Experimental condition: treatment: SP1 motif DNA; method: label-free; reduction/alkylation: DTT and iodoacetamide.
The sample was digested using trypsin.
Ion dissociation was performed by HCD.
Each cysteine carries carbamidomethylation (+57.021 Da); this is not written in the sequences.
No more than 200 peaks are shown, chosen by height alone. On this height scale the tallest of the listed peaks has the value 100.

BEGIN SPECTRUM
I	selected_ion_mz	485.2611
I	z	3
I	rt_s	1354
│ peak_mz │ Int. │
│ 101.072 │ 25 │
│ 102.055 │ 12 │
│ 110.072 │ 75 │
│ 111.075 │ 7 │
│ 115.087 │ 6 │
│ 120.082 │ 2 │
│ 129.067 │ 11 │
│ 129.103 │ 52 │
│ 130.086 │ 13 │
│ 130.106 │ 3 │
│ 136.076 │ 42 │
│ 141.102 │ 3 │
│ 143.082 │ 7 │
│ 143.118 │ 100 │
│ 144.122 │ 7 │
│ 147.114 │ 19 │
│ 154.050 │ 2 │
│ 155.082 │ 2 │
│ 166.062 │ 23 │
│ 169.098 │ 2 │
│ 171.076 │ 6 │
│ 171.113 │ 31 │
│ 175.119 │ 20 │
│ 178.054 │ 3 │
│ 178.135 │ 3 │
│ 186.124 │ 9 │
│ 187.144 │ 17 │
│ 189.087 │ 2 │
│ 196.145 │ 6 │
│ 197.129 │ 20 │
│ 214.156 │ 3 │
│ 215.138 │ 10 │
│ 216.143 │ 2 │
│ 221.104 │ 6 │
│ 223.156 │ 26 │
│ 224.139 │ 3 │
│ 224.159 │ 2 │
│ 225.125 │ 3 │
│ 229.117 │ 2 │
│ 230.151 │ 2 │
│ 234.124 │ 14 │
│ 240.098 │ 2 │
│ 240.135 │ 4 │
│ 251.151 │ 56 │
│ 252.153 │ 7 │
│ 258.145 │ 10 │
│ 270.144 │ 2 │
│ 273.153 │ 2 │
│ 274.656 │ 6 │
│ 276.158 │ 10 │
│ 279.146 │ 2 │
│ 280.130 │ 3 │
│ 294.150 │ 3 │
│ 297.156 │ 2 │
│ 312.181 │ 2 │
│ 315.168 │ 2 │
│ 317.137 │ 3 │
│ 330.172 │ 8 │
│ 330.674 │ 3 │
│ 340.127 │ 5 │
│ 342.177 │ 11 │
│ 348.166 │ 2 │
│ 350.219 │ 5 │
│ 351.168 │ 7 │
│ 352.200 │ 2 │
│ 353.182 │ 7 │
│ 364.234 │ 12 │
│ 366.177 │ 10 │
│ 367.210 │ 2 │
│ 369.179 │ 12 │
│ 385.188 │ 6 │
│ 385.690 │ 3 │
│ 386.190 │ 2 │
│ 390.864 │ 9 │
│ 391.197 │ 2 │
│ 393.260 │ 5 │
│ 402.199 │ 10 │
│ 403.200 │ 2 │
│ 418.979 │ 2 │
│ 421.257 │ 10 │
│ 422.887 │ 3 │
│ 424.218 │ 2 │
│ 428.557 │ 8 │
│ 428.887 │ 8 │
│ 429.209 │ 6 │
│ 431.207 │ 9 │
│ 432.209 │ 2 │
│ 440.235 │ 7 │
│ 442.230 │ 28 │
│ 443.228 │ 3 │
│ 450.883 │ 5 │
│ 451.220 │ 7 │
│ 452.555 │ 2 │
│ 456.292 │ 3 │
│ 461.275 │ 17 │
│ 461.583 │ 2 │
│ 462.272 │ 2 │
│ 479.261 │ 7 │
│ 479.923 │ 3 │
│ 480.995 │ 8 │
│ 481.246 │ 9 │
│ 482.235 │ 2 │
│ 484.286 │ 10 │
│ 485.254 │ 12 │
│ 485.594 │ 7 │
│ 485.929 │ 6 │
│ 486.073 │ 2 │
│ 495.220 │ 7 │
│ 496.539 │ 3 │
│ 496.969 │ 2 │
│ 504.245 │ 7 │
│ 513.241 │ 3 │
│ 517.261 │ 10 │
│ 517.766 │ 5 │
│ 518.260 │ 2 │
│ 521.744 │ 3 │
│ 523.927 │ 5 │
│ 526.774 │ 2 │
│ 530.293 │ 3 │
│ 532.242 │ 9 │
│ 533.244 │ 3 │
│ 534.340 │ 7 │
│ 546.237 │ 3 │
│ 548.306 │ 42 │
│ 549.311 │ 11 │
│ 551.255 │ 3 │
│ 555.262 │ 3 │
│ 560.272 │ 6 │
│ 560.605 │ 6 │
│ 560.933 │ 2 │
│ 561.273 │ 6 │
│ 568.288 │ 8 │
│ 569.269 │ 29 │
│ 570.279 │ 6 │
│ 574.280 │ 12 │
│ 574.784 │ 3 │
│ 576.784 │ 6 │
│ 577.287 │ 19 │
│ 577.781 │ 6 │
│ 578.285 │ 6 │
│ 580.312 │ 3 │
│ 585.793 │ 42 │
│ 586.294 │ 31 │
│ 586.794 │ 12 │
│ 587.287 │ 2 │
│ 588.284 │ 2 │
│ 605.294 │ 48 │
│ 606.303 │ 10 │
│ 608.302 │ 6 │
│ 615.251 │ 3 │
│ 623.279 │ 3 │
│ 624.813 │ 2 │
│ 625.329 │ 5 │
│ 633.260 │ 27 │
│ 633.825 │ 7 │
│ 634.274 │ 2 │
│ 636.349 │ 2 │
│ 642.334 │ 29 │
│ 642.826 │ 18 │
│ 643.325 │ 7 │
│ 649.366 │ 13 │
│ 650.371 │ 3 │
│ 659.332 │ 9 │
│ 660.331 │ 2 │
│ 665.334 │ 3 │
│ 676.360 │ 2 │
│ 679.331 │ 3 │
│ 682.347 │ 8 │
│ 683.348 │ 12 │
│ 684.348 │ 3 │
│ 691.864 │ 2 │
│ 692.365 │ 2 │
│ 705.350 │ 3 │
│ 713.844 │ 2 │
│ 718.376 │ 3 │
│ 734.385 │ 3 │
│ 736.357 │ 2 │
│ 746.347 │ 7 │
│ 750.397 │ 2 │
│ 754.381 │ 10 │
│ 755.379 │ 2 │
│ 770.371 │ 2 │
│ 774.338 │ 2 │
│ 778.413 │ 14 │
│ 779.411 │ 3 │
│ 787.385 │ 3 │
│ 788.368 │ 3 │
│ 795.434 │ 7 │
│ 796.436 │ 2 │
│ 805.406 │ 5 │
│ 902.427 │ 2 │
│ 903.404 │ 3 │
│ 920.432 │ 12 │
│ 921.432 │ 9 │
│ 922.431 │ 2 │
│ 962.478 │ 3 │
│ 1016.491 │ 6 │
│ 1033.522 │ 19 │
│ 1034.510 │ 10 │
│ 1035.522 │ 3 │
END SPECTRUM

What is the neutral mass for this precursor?
1452.761 Da, i.e. (m/z − 1.00728) × 3.

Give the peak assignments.
y1: 147.114
y2: 276.158
y4: 461.275
y5: 548.306
y5²⁺: 274.656
y6: 676.360
y7: 805.406
y8: 920.432
y9: 1033.522
y9²⁺: 517.261
y10²⁺: 585.793
y10³⁺: 390.864
y11²⁺: 642.334
y11³⁺: 428.557
y12²⁺: 691.864
y12³⁺: 461.583
b2: 171.113
b4: 421.257
b5: 534.340
b6: 649.366
b7: 778.413
y1-H2O: 129.103
y1-NH3: 130.086
y2-H2O: 258.145
y5-H2O: 530.293
y6-NH3: 659.332
y6-NH3²⁺: 330.172
y8-H2O: 902.427
y8-NH3: 903.404
y9-NH3: 1016.491
y10-H2O²⁺: 576.784
y10-NH3²⁺: 577.287
y11-NH3²⁺: 633.825
y12-NH3²⁺: 683.348
a2: 143.118
a4: 393.260
precursor-H2O³⁺: 479.261
int. GK: 186.124
int. IH-CO: 223.156
int. ID: 229.117
int. IH: 251.151
int. GKE-H2O: 297.156
int. GKE: 315.168
int. VIH: 350.219
int. IHI: 364.234
int. HID: 366.177
int. SGKE: 402.199
int. HIDE: 495.220
imm(Q): 101.072
imm(E): 102.055
imm(H): 110.072
imm(H) iso1: 111.075
y1-H2O iso1: 130.106
a2 iso1: 144.122
int. IH-CO iso1: 224.159
int. IH iso1: 252.153
y6-NH3²⁺ iso1: 330.674
y10³⁺ iso1: 391.197
int. SGKE iso1: 403.200
y9²⁺ iso1: 517.766
y5 iso1: 549.311
y10²⁺ iso1: 586.294
y10²⁺ iso2: 586.794
b6 iso1: 650.371
y6-NH3 iso1: 660.331
y12²⁺ iso1: 692.365
b7 iso1: 779.411
y8 iso1: 921.432
y8 iso2: 922.431

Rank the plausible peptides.
AVIHIDEQSGKEK [firm]